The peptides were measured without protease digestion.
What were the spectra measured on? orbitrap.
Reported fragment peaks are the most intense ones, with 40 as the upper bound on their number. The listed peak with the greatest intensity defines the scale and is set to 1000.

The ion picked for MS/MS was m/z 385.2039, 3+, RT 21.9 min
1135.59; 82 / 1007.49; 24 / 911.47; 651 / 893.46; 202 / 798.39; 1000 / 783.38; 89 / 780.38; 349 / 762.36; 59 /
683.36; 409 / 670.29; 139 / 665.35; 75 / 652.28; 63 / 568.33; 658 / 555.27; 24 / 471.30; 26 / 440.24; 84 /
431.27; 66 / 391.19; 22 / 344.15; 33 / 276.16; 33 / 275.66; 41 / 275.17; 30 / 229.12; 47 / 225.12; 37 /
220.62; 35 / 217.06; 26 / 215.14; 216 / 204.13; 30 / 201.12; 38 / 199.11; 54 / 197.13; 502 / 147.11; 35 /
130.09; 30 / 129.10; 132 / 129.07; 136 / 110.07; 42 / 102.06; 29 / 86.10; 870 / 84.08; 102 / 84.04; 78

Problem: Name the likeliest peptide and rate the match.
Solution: EIIDDHRAGK - 0.99

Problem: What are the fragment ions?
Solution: 84.04 is Imm-E-H2O | 84.08 is Imm-K-NH3 | 86.10 is Imm-L/I | 102.06 is a(1) | 110.07 is Imm-H | 129.07 is int. AG | 129.10 is y(1)-H2O | 130.09 is y(1)-NH3 | 147.11 is y(1) | 201.12 is int. ID-CO | 204.13 is y(2) | 215.14 is a(2) | 225.12 is b(2)-H2O | 229.12 is int. ID | 275.17 is y(3) | 276.16 is y(5)-NH3 2+ | 344.15 is int. IDD | 391.19 is y(7)-NH3 2+ | 431.27 is y(4) | 568.33 is y(5) | 665.35 is y(6)-H2O | 683.36 is y(6) | 780.38 is y(7)-H2O | 798.39 is y(7) | 893.46 is y(8)-H2O | 911.47 is y(8) | 1007.49 is b(9)